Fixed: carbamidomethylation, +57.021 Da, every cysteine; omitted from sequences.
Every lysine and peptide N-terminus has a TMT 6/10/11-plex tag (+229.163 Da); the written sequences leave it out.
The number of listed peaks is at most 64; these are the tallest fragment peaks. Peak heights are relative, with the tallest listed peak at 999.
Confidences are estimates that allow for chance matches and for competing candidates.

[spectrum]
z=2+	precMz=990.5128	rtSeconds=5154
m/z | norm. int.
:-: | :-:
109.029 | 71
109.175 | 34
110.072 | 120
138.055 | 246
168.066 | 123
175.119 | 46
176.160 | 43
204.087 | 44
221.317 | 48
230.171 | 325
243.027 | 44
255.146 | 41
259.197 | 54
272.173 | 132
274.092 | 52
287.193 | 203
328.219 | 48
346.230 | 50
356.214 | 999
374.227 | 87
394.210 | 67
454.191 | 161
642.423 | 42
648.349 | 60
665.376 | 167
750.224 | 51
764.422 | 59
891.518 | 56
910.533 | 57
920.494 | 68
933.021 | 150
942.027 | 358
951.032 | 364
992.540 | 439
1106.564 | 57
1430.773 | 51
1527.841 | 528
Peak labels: 175.119 is y1, 272.173 is y2, 665.376 is y6, 920.494 is y9, 1106.564 is y11, 287.193 is b1, 454.191 is b2, 255.146 is y2-17, 648.349 is y6-17, 356.214 is b2-98, 891.518 is b7-98, 259.197 is a1, 394.210 is PPQA internal, 230.171 is intact tag
Top hit: GS[Phospho]PPLLDAPASPPQAPR
Chance of being right: 99%
Molecular formula: C82[13C]4H140N22[15N]O28P
Error: +1.5 ppm
Bonds covered: 7 of 16
Protein match: Membrane-associated phosphatidylinositol transfer protein 3 (Pitpnm3, Q3UHE1)
Location: 494-510
Taxon: Mus musculus
Neutral mass: 1979.011 Da
Order not fixed by the main ion series: P3-L6, D7-A8, P9-S11, P12-A15

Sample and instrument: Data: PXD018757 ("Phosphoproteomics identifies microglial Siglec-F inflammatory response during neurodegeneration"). Organism(s): Mus musculus. Experimental condition: method: TMT labelled, phosphopeptide enrichment, LC-MS/MS. The peptides come from proteins digested with trypsin. The peptide ions were fragmented by HCD.